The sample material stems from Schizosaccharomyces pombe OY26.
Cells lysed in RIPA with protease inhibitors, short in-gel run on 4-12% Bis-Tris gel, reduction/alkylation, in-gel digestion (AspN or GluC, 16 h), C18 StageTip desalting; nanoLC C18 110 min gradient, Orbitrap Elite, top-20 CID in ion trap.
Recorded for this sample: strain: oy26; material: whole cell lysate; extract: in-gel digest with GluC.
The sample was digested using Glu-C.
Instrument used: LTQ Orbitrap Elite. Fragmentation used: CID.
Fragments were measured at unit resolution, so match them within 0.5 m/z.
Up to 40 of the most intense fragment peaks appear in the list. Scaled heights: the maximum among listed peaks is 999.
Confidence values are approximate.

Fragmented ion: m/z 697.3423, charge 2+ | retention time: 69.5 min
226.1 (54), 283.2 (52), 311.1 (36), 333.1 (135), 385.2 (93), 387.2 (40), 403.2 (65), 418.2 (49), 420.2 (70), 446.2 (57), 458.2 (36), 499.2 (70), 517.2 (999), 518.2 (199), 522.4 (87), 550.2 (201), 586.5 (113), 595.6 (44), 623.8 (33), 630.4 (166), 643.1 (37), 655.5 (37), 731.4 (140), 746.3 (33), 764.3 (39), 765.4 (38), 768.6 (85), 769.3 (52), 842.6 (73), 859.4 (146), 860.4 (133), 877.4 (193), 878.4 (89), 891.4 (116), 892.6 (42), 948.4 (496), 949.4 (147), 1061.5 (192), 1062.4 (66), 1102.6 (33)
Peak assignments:
420.2,y4
517.2,y5 +P
630.4,y6 +L
731.4,y7 +T
891.4,y8 +C(cam)
948.4,y9 +G
1061.5,y10 +I
333.1,b3 +FGQ
446.2,b4 +I
764.3,b7 +GC(cam)T
877.4,b8 +L
1102.6,b10 +PK
403.2,y4-17
499.2,y5-18
522.4,y10-18(2+)
746.3,b7-18
859.4,b8-18
418.2,a4
586.5,y11-18(2+) or b11-18(2+)
518.2,y5 isotope
878.4,b8 isotope
892.6,y8 isotope
949.4,y9 isotope
1062.4,y10 isotope
Peptide candidates: {"FGQIGC(cam)TLPKSGE": "99%"}
Modified residues: carbamidomethylation on C6; Calculated mass: 1392.6708 Da; Mass error: -0.5 ppm; Protein match: Glutamate synthase [NADH] (glt1, Q9C102); Residues: 127-139; Protein's organism: Schizosaccharomyces pombe